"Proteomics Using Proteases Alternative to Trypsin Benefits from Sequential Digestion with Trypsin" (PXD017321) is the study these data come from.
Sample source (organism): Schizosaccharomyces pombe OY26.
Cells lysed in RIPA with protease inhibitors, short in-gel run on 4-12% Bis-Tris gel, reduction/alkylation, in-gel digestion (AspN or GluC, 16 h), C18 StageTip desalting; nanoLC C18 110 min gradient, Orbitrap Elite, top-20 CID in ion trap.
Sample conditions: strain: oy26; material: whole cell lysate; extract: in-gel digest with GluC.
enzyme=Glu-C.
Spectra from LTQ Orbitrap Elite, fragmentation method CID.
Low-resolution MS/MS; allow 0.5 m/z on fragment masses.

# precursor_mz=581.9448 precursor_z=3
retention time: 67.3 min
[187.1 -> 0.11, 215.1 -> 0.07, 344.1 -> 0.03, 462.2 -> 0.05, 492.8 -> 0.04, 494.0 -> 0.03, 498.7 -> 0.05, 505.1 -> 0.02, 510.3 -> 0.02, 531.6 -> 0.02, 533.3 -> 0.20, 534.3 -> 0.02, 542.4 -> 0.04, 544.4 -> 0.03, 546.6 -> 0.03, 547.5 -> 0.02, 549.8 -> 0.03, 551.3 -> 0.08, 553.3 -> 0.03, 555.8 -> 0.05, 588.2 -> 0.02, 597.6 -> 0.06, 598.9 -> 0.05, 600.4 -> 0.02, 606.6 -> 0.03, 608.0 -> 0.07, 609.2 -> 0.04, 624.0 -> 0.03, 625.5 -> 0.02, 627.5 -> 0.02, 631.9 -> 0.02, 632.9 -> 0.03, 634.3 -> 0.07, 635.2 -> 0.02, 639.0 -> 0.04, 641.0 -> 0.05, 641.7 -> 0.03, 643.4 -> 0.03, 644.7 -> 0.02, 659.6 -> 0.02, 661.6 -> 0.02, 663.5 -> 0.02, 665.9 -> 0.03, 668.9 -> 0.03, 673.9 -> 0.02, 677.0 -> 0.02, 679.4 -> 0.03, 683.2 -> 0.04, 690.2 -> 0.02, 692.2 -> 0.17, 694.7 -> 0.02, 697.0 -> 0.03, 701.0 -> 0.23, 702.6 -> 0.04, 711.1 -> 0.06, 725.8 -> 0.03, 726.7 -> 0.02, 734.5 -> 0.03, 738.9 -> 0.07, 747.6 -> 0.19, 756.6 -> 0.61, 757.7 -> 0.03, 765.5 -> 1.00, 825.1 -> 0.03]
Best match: TIEWLDHNTTAAKDE, 99%
Elemental formula: C75H114N20O28 | Theoretical neutral mass: 1742.8111 Da | Precursor mass error: +0.8 ppm | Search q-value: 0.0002 | Protein: Probable heat shock protein ssa1 (ssa1, Q10265) | Location: 575-589 | Taxon: Schizosaccharomyces pombe | Neutral mass: 1742.813 Da
Fragment annotation: a2+ (187.1); b2+ (215.1); b3+ (344.1); y4+ (462.2); y5+ (533.3); y5+ 13C (534.3); y10++ (551.3); y6+ (634.3); y6+ 13C (635.2); b5+ (643.4); y12-H2O++ or y12-NH3++ (692.2); y12++ (701.0); y13-H2O++ (756.6); y13++ (765.5)